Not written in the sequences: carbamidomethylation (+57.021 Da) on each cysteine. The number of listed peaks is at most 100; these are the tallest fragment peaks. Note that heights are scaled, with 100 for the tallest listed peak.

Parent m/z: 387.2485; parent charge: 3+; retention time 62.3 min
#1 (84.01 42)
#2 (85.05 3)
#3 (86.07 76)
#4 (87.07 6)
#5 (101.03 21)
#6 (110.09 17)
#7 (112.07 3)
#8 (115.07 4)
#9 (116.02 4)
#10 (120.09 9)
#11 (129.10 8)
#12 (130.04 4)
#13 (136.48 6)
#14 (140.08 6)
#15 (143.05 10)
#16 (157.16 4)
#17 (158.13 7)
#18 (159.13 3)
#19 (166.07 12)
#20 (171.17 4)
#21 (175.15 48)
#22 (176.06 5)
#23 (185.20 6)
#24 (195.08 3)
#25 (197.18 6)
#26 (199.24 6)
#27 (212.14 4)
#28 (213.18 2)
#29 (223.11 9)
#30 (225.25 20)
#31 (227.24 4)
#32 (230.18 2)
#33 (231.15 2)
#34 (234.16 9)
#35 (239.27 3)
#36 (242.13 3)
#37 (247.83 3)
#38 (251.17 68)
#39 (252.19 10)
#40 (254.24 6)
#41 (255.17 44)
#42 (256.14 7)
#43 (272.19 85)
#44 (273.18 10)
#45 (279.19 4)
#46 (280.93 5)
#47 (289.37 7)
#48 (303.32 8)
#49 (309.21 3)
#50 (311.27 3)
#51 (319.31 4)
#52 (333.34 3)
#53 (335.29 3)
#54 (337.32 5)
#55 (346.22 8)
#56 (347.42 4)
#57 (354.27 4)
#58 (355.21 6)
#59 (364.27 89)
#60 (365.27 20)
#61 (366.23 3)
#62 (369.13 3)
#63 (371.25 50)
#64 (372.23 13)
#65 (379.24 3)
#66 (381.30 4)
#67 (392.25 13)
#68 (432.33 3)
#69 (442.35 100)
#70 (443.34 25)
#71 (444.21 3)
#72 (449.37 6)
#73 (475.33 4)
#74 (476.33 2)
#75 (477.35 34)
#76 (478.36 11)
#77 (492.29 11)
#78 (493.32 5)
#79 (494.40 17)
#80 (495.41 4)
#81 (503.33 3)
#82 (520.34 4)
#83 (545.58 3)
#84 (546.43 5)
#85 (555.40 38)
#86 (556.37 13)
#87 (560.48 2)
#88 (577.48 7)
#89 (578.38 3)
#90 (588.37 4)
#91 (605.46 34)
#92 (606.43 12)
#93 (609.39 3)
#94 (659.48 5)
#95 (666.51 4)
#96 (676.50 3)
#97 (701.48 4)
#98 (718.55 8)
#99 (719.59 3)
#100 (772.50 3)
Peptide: IHLLQLAVPR
ID confidence: 99%
Modified residues: none
Molecular formula: C54H94N16O12
Calculated monoisotopic mass: 1158.7237 Da
Error: -0.0 ppm
Matched intensity: 64%
Cleavages seen: 8 of 9
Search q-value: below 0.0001
Protein match: Flavodoxin domain-containing protein (TGME49_249320, A0A125YFL0)
Location: 429-438
Ions assigned: 175.15: y1 | 272.19: y2 | 371.25: y3 | 442.35: y4 | 555.40: y5 | 251.17: b2 | 364.27: b3 | 477.35: b4 | 605.46: b5 | 718.55: b6 | 255.17: y2-NH3 | 346.22: b3-H2O | 223.11: a2 | 86.07: imm L/I | 110.09: imm H | 365.27: b3 isotope | 372.23: y3 isotope | 443.34: y4 isotope | 478.36: b4 isotope | 556.37: y5 isotope | 606.43: b5 isotope | 719.59: b6 isotope

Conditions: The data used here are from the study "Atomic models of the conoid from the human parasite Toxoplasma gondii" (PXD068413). The sample analysed here came from Toxoplasma gondii. Digest: trypsin. MS used: Orbitrap Eclipse. Fragments were measured at unit resolution, so match them within 0.5 m/z.